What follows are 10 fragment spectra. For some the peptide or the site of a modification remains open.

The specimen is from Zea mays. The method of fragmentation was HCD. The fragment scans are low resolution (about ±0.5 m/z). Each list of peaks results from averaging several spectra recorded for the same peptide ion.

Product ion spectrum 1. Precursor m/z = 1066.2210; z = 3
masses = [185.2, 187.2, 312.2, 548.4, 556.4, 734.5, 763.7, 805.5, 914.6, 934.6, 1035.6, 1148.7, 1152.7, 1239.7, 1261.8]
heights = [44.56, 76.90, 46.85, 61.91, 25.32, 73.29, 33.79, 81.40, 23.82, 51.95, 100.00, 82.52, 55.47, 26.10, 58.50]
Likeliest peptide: EHLAFAEQLLSGQTPDVVLLTEASVAGGTSR
Match confidence: good
Formula: C139H226N38O48; Intensity explained: 74%; Order not shown by the fragments: E1-L10, G12-T14, P15-V18, S24-V25, A26-R31
Identified fragments:
548.4 → y6
734.5 → y8
763.7 → b14^2
805.5 → y9
934.6 → y10
1035.6 → y11
1148.7 → y12
1152.7 → b10
1239.7 → b11
1261.8 → y13

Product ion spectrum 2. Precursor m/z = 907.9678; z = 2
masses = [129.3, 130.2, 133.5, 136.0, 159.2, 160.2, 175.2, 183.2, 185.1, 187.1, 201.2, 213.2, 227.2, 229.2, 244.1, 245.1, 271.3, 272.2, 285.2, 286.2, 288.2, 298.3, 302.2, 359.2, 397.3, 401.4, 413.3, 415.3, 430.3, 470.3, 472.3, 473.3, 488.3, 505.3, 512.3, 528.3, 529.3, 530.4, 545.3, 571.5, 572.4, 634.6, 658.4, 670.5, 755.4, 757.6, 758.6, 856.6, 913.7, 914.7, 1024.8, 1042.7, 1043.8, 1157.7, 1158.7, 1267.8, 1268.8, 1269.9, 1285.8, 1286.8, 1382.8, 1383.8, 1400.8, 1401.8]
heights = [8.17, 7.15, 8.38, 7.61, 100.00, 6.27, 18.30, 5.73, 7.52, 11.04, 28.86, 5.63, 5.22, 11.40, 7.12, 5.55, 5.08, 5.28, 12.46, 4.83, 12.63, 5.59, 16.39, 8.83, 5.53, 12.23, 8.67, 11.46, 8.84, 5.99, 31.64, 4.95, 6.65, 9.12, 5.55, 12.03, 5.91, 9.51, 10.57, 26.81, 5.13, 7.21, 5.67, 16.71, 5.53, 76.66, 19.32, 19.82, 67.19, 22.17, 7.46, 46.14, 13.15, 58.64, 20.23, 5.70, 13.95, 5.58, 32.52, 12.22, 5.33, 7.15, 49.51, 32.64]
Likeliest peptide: DLWDQDEGVSVVALLR
Match confidence: firm
Formula: C80H127N21O27; Intensity explained: 80%; Order not shown by the fragments: D1-L2
Identified fragments:
159.2 → W immonium
175.2 → y1
201.2 → a2
229.2 → b2
271.3 → y2-NH3
288.2 → y2
397.3 → b3-H2O
401.4 → y3
415.3 → b3
472.3 → y4
473.3 → y4+i
512.3 → b4-H2O
530.4 → b4
571.5 → y5
572.4 → y5+i
658.4 → b5
670.5 → y6
755.4 → b6-H2O
757.6 → y7
758.6 → y7+i
856.6 → y8
913.7 → y9
914.7 → y9+i
1024.8 → y10-H2O
1042.7 → y10
1043.8 → y10+i
1157.7 → y11
1158.7 → y11+i
1267.8 → y12-H2O
1268.8 → y12-NH3
1269.9 → y12-NH3+i
1285.8 → y12
1286.8 → y12+i
1382.8 → y13-H2O
1383.8 → y13-NH3
1400.8 → y13
1401.8 → y13+i

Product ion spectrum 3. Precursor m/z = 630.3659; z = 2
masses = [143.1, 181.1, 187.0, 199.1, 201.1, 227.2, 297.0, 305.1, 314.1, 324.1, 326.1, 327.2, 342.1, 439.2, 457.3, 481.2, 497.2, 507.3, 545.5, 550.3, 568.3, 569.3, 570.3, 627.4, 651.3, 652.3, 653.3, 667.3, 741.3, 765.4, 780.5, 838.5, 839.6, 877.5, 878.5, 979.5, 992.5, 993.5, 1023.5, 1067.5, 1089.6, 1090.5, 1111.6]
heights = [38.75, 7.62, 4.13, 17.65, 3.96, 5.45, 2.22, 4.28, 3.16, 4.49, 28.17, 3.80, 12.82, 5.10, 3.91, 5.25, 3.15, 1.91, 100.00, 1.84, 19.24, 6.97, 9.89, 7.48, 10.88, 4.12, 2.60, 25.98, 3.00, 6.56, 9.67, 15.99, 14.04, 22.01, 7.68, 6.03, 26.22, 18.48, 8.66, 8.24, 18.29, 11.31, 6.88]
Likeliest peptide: AVPDLLEVIYK
Match confidence: good
Formula: C60H98N12O17; Intensity explained: 55%; Order not shown by the fragments: A1-V2, E7-K11
Identified fragments:
143.1 → a2
326.1 → y5^2
439.2 → y7^2
545.5 → y9^2
651.3 → y5
652.3 → y5+i
877.5 → y7
878.5 → y7+i
992.5 → y8
993.5 → y8+i
1089.6 → y9
1090.5 → y9+i

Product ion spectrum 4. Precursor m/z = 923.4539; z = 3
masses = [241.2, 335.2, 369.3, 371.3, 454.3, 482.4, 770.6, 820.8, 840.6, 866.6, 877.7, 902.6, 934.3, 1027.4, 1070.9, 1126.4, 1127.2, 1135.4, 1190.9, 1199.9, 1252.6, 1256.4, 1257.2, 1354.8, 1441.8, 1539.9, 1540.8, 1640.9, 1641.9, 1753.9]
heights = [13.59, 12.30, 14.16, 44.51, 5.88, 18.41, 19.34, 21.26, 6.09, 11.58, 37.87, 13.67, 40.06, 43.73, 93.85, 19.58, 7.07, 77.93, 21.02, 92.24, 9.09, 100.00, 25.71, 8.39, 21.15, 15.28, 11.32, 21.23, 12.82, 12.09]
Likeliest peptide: EKLEESADILTVSTEQERESFAEK
Match confidence: good
Formula: C117H190N30O47; Intensity explained: 88%; Order not shown by the fragments: E1-K2, A7-D8, V12-T14, E15-E17, R18-K24
Identified fragments:
241.2 → b2-NH3
371.3 → b3
482.4 → b4-H2O
770.6 → y13^2
820.8 → y14^2
866.6 → y7
877.7 → y15^2
902.6 → b8
934.3 → y16^2
1027.4 → y18^2
1070.9 → y19^2
1126.4 → y20-H2O^2
1135.4 → y20^2
1190.9 → y21-H2O^2
1199.9 → y21^2
1252.6 → y10
1256.4 → y22^2
1539.9 → y13
1540.8 → y13+i
1640.9 → y14
1641.9 → y14+i
1753.9 → y15

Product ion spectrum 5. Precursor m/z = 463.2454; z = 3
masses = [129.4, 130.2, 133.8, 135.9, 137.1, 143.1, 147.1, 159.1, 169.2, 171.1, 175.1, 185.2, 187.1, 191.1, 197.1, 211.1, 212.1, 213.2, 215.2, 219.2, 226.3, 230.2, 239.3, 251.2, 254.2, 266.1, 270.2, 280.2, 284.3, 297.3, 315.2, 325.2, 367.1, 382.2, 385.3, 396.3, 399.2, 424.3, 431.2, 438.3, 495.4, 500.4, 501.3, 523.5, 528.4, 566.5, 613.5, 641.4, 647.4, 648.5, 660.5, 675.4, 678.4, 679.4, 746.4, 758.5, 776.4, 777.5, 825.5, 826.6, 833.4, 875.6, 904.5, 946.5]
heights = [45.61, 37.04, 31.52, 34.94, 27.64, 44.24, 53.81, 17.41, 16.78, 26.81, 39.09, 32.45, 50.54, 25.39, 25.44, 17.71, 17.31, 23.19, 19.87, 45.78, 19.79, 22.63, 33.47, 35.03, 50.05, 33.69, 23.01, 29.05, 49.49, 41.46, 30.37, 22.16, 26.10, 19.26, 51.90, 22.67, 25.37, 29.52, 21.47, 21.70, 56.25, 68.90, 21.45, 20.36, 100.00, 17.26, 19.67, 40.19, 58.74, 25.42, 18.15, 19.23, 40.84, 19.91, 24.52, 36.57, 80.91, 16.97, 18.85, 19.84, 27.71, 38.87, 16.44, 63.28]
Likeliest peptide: AGTLVAVEFDTHK
Match confidence: firm
Formula: C62H98N16O20; Intensity explained: 31%; Order not shown by the fragments: A1-T3
Identified fragments:
147.1 → y1
230.2 → b3
284.3 → y2
325.2 → b4-H2O
385.3 → y3
424.3 → b5-H2O
438.3 → y7^2
500.4 → y4
501.3 → y4+i
523.5 → y9^2
647.4 → y5
648.5 → y5+i
776.4 → y6
777.5 → y6+i
875.6 → y7
946.5 → y8

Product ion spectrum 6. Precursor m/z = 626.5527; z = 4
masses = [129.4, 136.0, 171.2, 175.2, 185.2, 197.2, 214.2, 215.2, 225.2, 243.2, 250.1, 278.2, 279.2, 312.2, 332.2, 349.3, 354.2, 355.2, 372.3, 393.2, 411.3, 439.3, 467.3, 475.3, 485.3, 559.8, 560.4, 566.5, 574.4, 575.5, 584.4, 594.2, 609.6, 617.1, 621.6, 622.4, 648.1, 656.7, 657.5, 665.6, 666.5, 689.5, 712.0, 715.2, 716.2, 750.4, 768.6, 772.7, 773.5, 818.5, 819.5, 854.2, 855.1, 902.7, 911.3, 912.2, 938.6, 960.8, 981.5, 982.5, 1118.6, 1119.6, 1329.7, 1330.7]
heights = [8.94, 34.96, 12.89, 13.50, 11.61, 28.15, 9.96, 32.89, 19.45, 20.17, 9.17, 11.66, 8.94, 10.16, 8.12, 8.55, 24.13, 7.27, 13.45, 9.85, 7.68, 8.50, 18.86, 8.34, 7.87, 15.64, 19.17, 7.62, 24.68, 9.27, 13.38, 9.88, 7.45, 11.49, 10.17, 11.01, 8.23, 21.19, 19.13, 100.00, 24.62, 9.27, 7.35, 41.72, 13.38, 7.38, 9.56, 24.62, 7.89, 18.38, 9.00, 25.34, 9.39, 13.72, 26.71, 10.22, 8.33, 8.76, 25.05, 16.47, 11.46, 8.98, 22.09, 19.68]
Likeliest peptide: ELELVVNYDVPNHYEDYVHR
Match confidence: firm
Formula: C113H163N29O36; Intensity explained: 64%; Order not shown by the fragments: E1-L2, P11-N12
Identified fragments:
136.0 → Y immonium
175.2 → y1
215.2 → a2
225.2 → b2-H2O
243.2 → b2
312.2 → y2
354.2 → b3-H2O
355.2 → b3-H2O+i
372.3 → b3
411.3 → y3
467.3 → b4-H2O
485.3 → b4
559.8 → y8^2
566.5 → b5-H2O
574.4 → y4
575.5 → y4+i
584.4 → b5
622.4 → parent-H2O^4
665.6 → y10^2
689.5 → y5
715.2 → y11^2
772.7 → y12^2
818.5 → y6
819.5 → y6+i
854.2 → y13^2
911.3 → y14^2
960.8 → y15^2
981.5 → y7
982.5 → y7+i
1118.6 → y8
1119.6 → y8+i
1329.7 → y10
1330.7 → y10+i

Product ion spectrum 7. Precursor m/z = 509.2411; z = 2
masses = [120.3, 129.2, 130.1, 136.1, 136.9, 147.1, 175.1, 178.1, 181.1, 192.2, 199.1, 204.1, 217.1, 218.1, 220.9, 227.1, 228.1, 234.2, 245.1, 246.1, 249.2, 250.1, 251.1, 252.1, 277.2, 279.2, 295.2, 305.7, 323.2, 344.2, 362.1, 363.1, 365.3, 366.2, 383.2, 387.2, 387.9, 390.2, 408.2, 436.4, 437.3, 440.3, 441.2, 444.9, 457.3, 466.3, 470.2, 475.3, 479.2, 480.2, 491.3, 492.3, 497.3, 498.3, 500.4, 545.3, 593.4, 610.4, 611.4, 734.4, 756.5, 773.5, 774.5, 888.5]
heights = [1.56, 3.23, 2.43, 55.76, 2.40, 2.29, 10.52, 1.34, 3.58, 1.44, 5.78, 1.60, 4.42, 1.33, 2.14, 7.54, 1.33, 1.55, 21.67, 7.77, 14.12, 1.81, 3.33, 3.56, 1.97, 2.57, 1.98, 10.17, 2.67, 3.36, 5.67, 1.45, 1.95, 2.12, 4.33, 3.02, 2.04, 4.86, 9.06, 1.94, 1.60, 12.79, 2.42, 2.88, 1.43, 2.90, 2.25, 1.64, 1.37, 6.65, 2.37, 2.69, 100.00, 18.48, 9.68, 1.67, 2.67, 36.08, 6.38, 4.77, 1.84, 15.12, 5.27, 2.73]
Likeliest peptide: EDYLGGHAR
Match confidence: firm
Formula: C43H64N14O15; Intensity explained: 78%; Order not shown by the fragments: H7-A8
Identified fragments:
136.1 → Y immonium
175.1 → y1
217.1 → a2
227.1 → b2-H2O
245.1 → b2
249.2 → y5^2
305.7 → y6^2
366.2 → y3-NH3
383.2 → y3
390.2 → b3-H2O
408.2 → b3
440.3 → y4
441.2 → y4+i
444.9 → y8^2
480.2 → y5-NH3
497.3 → y5
498.3 → y5+i
500.4 → parent-H2O^2
593.4 → y6-NH3
610.4 → y6
611.4 → y6+i
773.5 → y7
774.5 → y7+i
888.5 → y8

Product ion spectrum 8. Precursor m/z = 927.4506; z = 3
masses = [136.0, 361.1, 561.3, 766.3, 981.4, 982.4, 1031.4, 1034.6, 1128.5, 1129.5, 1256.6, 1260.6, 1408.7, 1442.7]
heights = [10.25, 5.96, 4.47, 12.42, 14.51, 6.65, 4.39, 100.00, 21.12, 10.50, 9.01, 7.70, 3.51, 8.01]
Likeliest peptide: DAAVVEKPAGEEAAGEKFEYQAEVSR
Match confidence: good
Formula: C120H186N32O44; Intensity explained: 91%; Order not shown by the fragments: D1-K7, P8-A14, G15-E16, E19-Q21, A22-E23, S25-R26
Identified fragments:
136.0 → Y immonium
361.1 → y3
561.3 → y5
981.4 → y8
982.4 → y8+i
1034.6 → y19^2
1128.5 → y9
1129.5 → y9+i
1256.6 → y10
1260.6 → b24^2
1442.7 → y12

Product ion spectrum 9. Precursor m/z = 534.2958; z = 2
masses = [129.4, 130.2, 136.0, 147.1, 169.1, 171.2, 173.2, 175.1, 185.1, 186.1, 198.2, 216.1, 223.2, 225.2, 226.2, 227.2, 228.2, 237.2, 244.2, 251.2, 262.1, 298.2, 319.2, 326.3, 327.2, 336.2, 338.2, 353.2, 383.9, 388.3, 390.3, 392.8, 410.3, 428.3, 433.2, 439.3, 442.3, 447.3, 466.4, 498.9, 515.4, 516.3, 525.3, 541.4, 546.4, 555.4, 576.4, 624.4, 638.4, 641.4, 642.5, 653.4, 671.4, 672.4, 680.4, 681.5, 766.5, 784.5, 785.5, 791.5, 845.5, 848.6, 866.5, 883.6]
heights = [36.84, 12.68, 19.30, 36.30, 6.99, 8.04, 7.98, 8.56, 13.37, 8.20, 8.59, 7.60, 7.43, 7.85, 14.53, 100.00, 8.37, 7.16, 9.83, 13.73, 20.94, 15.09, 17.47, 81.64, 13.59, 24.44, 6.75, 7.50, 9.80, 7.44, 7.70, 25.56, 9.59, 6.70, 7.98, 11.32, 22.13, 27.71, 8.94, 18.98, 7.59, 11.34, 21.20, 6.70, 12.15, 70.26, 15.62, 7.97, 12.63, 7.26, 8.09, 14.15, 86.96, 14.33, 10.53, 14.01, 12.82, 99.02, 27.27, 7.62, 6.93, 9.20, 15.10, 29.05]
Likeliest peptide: ALVLHSGAGN(deam)K
Match confidence: firm
Formula: C46H78N14O15; Intensity explained: 44%; Order not shown by the fragments: H5-S6
Identified fragments:
130.2 → y1-NH3
147.1 → y1
185.1 → b2
244.2 → y2-H2O
262.1 → y2
319.2 → y3
336.2 → y7^2
390.3 → y4
392.8 → y8^2
442.3 → y9^2
447.3 → y5
498.9 → y10^2
516.3 → y6-H2O or b5-H2O
525.3 → parent-H2O^2
671.4 → y7
672.4 → y7+i
784.5 → y8
785.5 → y8+i
866.5 → y9-NH3
883.6 → y9

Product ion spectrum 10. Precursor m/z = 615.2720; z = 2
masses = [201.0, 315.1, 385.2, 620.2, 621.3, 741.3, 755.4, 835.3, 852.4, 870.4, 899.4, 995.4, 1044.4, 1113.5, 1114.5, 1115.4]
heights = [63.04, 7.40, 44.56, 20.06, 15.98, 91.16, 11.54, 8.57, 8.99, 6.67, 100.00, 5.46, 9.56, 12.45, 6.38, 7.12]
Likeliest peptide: C(cam)QAEPSHWSK
Match confidence: tentative
Identified fragments:
741.3 → y6
852.4 → y7-H2O
870.4 → y7